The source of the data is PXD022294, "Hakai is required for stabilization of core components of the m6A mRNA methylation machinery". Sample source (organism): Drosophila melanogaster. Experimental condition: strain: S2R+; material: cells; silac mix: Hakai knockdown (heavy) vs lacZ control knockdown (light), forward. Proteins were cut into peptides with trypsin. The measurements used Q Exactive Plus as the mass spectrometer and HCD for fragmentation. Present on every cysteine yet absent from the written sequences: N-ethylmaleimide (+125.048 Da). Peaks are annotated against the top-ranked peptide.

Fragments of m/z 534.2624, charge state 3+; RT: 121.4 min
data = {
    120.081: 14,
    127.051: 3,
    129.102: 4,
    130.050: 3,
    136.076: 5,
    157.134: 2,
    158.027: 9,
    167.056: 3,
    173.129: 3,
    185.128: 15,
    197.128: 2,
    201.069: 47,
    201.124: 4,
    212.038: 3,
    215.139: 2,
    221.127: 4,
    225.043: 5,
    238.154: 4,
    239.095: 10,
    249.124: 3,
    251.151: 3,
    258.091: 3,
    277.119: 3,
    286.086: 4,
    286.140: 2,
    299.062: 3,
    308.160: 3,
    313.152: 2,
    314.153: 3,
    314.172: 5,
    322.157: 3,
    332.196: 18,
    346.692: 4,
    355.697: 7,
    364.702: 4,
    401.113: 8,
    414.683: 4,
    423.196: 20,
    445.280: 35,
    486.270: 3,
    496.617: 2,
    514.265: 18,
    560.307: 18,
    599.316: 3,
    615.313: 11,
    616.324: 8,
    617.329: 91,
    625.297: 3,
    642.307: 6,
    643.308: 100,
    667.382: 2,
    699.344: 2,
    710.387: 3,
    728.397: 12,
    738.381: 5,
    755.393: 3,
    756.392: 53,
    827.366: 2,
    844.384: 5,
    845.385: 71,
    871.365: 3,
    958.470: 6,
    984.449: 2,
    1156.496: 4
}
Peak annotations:
* 120.081 = imm F
* 185.128 = y(1)
* 221.127 = b(2)-NH3
* 238.154 = b(2)
* 249.124 = b(4)-NH3++
* 258.091 = CG-CO internal
* 277.119 = FE internal
* 286.086 = CG internal
* 286.140 = GDL internal
* 313.152 = b(5)-H2O++
* 322.157 = b(5)++
* 332.196 = y(2)
* 401.113 = CGD internal
* 414.683 = y(6)-NH3++
* 423.196 = y(6)++
* 445.280 = y(3)
* 486.270 = a(4)
* 514.265 = b(4)
* 560.307 = y(4)
* 599.316 = y(5)-H2O
* 615.313 = a(5)
* 617.329 = y(5)
* 625.297 = b(5)-H2O
* 643.308 = b(5)
* 728.397 = a(6)
* 738.381 = b(6)-H2O
* 756.392 = b(6)
* 845.385 = y(6)
* 958.470 = y(7)
* 984.449 = b(7)
* 1156.496 = b(9)
Ranking:
* AR[Label:13C(6)15N(4)]FEELCGDLFR[Label:13C(6)15N(4)] (near certain)
Modified residues: a heavy SILAC label on R2 and a heavy SILAC label on R12; Precursor error: +2.2 ppm; Intensity explained: 76%; Backbone bonds with an ion: 9 of 11; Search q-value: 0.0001; Protein: Heat shock protein 68 (Hsp68, O97125); Residues: 298-309; Protein's organism: Drosophila melanogaster; Measured neutral mass: 1599.765 Da; Order not fixed by the main ion series: A1-R2, F3-E4